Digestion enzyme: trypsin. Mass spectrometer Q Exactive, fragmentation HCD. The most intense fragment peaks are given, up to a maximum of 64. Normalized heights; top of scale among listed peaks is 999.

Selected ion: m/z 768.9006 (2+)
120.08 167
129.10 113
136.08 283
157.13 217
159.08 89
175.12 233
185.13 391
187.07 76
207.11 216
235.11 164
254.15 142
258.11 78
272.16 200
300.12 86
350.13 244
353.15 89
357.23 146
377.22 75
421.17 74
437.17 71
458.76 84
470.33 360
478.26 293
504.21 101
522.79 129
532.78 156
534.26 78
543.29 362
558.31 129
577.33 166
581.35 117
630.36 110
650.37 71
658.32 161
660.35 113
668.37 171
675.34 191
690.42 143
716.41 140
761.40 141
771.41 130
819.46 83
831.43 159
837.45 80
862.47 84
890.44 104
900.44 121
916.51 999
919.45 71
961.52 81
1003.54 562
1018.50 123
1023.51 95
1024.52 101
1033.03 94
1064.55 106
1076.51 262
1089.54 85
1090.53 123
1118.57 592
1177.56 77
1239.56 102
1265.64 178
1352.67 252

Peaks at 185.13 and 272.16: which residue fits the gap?
Between the peaks lies a gap of 87.03, matching serine (S), for which the residue mass is 87.03.

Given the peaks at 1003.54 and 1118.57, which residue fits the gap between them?
Observed difference: 115.03. Matching residue: aspartate (D). Residue mass: 115.03.

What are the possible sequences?
LASFDSPELVTTTR (0.99)

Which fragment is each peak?
y8 = 916.51, y10 = 1118.57, y9 = 1003.54, b2 = 185.13, y4 = 478.26, y12 = 1352.67, internal-SFD = 350.13, y1 = 175.12, a2 = 157.13, internal-SF-CO = 207.11, b3 = 272.16, y11 = 1265.64, Imm-F = 120.08, y5 = 577.33, internal-SF = 235.11, y6 = 690.42, b3-H2O = 254.15, internal-AS = 159.08, internal-DSP = 300.12, y8++ = 458.76, y7 = 819.46, y3 = 377.22, internal-ASFD = 421.17

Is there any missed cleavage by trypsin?
No site was missed.

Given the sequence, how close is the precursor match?
The calculated m/z equals 768.8988; accordingly, the error equals +2.3 ppm.

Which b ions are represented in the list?
b2 and b3.

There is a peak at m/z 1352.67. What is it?
m/z 1352.67 is assigned as y12, that is, the last 12 residues (SFDSPELVTTTR), charge 1+.